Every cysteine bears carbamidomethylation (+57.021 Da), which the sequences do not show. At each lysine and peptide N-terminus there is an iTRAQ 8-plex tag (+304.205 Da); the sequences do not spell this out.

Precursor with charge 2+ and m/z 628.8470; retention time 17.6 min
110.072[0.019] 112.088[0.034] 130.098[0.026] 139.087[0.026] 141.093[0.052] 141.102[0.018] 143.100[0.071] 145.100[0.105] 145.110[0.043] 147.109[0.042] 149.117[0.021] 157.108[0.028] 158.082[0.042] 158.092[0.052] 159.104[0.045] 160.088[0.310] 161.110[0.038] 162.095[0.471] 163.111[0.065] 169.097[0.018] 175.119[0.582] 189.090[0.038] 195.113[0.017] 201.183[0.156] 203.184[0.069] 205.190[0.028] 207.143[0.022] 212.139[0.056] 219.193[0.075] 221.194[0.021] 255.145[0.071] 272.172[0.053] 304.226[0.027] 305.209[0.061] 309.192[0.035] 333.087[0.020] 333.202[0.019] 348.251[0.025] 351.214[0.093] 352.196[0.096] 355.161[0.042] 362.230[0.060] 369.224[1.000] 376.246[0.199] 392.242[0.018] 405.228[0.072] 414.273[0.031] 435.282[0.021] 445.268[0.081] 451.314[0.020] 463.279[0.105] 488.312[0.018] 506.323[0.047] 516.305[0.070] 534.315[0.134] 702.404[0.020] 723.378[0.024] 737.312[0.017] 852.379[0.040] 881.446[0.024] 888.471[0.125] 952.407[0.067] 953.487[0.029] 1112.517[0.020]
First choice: ASAPAADPPR, probability 99%
Chemical formula: C47[13C]7H89N16[15N]O17; Theoretical neutral mass: 1255.6828 Da; Error: -2.6 ppm; Explained intensity: 55%; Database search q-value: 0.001; Protein: PDZ and LIM domain protein 7 (PDLIM7, Q9NR12); Location: 94-103; Taxon: Homo sapiens; Precursor neutral mass: 1255.679 Da
Fragment annotation: y3 369.224; y1 175.119; b1 376.246; b3 534.315; b7 888.471; b2 463.279; y3-NH3 352.196; y3-H2O 351.214; b2-H2O 445.268; y2-NH3 255.145; b3-H2O 516.305; y2 272.172; y1-NH3 158.092; a3 506.323; internal-PAAD 355.161; R-NH3 immonium 112.088; y1-H2O 157.108; a1 348.251; y7 723.378; y9 881.446; a2 435.282; b5 702.404; internal-AP 169.097; internal-AP-CO 141.102; internal-PP 195.113

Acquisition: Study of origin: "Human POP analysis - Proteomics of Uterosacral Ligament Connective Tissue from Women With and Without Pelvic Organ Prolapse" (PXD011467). Organism of origin: Homo sapiens. Conditions of this sample: material: uterosacral ligament connective tissue. Digestion protease: trypsin. Analysis was carried out on Q Exactive.